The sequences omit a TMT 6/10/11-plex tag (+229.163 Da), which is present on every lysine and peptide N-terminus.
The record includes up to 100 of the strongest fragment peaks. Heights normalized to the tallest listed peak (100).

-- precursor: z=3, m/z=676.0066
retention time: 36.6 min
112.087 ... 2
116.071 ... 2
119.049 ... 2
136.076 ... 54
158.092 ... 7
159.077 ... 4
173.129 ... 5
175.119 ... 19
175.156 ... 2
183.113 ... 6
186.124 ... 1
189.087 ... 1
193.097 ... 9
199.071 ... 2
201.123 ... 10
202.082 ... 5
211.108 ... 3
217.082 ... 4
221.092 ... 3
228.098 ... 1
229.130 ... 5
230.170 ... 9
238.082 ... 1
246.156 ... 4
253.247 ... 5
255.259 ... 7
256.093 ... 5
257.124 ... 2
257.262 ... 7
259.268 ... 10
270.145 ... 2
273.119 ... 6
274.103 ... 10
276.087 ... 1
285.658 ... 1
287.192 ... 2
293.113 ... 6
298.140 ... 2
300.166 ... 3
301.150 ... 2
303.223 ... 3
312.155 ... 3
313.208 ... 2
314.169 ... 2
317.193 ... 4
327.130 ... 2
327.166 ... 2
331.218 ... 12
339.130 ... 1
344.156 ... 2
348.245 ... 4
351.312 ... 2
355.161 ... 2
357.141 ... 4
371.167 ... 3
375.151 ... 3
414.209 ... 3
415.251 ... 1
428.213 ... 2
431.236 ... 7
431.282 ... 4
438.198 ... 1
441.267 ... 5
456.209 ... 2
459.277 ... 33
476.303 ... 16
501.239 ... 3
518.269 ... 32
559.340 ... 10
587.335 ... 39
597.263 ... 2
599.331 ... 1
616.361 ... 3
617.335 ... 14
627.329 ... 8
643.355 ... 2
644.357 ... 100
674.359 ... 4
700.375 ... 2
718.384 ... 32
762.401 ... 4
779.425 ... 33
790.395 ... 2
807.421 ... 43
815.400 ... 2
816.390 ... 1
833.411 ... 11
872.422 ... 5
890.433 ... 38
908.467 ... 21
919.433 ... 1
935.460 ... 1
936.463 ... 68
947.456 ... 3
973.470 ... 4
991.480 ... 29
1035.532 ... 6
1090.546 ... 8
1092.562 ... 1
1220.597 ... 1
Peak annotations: y1 175.119 | y2 246.156 | y3 317.193 | y4 431.236 | y5 518.269 | y6 617.335 | y7 718.384 | y8 833.411 | y9 890.433 | y10 991.480 | y11 1090.546 | b1 331.218 | b2 459.277 | b3 587.335 | b4 644.357 | b5 807.421 | b6 936.463 | b7 1035.532 | y1-NH3 158.092 | y2-NH3 229.130 | y3-NH3 300.166 | y4-NH3 414.209 | y5-NH3 501.239 | y6-H2O 599.331 | y7-H2O 700.375 | y8-H2O 815.400 | y8-NH3 816.390 | y9-H2O 872.422 | y10-H2O 973.470 | b2-H2O 441.267 | b4-NH3 627.329 | b5-NH3 790.395 | b6-NH3 919.433 | a1 303.223 | a2 431.282 | a3 559.340 | a4 616.361 | a5 779.425 | a6 908.467 | int(TG) 159.077 | int(VT-CO) 173.129 | int(VT-H2O) 183.113 | int(DT-CO) 189.087 | int(GY-CO) 193.097 | int(DT-H2O) 199.071 | int(VT) 201.123 | int(SN) 202.082 | int(DT) 217.082 | int(GY) 221.092 | int(TGD-H2O) 256.093 | int(QQ) 257.124 | int(SNA) 273.119 | int(TGD) 274.103 | int(YE) 293.113 | int(VSN) 301.150 | int(SNAA) 344.156 | int(TGDT) 375.151 | R-NH3 immonium 112.087 | Y immonium 136.076 | tag ion 230.170
Ranked matches: {"TQQGYEVTGDTVSNAAR": "99%"}
Formula: C81[13C]4H137N24[15N]O32
Calculated monoisotopic mass: 2024.9966 Da
Precursor mass error: +0.7 ppm
Share of listed intensity explained: 87%
Backbone bonds with an ion: 16 of 16
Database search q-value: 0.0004
From protein: Seed biotin-containing protein sbp65 (KIW84_057597, A0A9D4X2N1)
Residues: 225-241
Measured neutral mass: 2024.998 Da
Residues whose order the peaks leave open: none

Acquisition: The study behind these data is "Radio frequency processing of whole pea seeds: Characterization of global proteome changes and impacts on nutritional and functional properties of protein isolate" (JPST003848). organism=Lathyrus oleraceus subsp. oleraceus. Sample conditions: material: seed protein isolate. Proteins were proteolysed with trypsin. The peptides were measured on Q Exactive.